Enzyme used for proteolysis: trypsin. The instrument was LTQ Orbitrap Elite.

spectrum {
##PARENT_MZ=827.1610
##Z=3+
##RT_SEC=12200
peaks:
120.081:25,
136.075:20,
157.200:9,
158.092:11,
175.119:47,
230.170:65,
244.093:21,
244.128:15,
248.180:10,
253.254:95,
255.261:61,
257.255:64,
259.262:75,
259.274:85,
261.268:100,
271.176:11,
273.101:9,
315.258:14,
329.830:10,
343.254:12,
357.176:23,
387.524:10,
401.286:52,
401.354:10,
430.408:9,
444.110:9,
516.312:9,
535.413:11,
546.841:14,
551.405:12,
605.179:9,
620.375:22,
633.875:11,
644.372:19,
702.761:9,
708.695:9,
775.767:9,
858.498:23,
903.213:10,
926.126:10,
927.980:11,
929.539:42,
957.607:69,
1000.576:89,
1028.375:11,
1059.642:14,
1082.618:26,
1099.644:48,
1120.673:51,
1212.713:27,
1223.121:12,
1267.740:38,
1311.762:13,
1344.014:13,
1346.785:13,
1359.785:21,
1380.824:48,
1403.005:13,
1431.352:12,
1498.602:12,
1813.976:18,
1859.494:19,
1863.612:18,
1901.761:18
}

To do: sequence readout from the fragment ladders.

The neutral mass is 2478.461 Da for the 3+ precursor at m/z 827.1610.

y ions in order from the C-terminus, measured from water plus a proton (19.018):
y1 175.119: +156.101 = R
y3 401.286: +226.167 = a mass that would fit L/I + L/I
y4 516.312: +115.026 = D
y5 644.372: +128.060 = Q
y7 858.498: +214.126 = a gap, perhaps L/I + T
y8 929.539: +71.041 = A
y9 1000.576: +71.037 = A
y10 1099.644: +99.068 = V
y12 1359.785: +260.141 = a gap, perhaps F + L/I
End of the y ladder to MH+: 1119.68 = a gap of unknown composition

b series read N-terminus first; origin at a proton (1.007):
b1 343.254: +342.247 = L/I with the terminal +229.16
b 957.607: +614.353 = a gap of unknown composition
b 1120.673: +163.066 = Y
b 1267.740: +147.067 = F
b 1380.824: +113.084 = L/I

These singly charged ions give only part of the sequence: [TMT6plex]-L(614.353 Da)YFLVAA(214.126 Da)QD(226.167 Da)R. Each L may be isoleucine.

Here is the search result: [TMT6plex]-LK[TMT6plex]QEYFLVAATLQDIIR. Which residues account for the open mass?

614.353 Da is K[TMT6plex]QE, whose residues add up to 614.359.
214.126 Da is TL, whose residues add up to 214.132.
226.167 Da is II, whose residues add up to 226.168.
Calculated mass 2478.462 Da; observed 2478.461 Da.

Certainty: 0.99
Matched peaks: 175.119 is y1, 401.286 is y3, 516.312 is y4, 644.372 is y5, 858.498 is y7, 929.539 is y8, 1000.576 is y9, 1099.644 is y10, 1359.785 is y12, 343.254 is b1, 957.607 is b4, 1120.673 is b5, 1267.740 is b6, 1380.824 is b7, 158.092 is y1-NH3, 271.176 is y2-NH3, 1082.618 is y10-NH3, 315.258 is a1, 244.093 is internal QD, 244.128 is internal AAT, 357.176 is internal LQD, 120.081 is Imm-F, 136.075 is Imm-Y, 230.170 is intact tag